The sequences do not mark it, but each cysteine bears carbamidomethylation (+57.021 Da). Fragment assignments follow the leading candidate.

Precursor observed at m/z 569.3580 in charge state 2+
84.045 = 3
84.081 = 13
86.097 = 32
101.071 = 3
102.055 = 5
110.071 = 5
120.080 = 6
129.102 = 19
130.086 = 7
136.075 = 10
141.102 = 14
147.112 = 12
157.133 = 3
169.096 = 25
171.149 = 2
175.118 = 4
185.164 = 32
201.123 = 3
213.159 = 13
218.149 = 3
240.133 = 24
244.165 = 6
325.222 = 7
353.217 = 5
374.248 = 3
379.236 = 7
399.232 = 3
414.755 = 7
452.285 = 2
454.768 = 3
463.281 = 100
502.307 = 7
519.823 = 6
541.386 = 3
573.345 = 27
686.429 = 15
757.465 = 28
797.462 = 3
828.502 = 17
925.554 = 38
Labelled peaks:
y1	147.112
y2	218.149
y3	374.248
y4	502.307
y5	573.345
y6	686.429
y7	757.465
y7++	379.236
y8	828.502
y8++	414.755
y9	925.554
y9++	463.281
y10++	519.823
b2	213.159
b5	452.285
y1-H2O	129.102
y1-NH3	130.086
y2-NH3	201.123
y9-NH3++	454.768
a2	185.164
int PA-CO	141.102
int PA	169.096
int PAA	240.133
int LPAA	353.217
imm(Q-NH3)	84.045
imm(K-NH3)	84.081
imm(L/I)	86.097
imm(Q)	101.071
Rank 1: VLPAAIAQRAK, very high, 99%
Calculated monoisotopic mass: 1136.7030 Da; Precursor mass error: -1.3 ppm; Matched intensity: 89%; Bond coverage: 10 of 10; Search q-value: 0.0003; Precursor neutral mass: 1136.701 Da

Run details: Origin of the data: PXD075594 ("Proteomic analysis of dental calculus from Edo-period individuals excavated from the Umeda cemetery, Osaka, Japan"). Peptides were produced with trypsin as the protease. The mass spectrometer used was Q Exactive Plus, with HCD as the fragmentation method.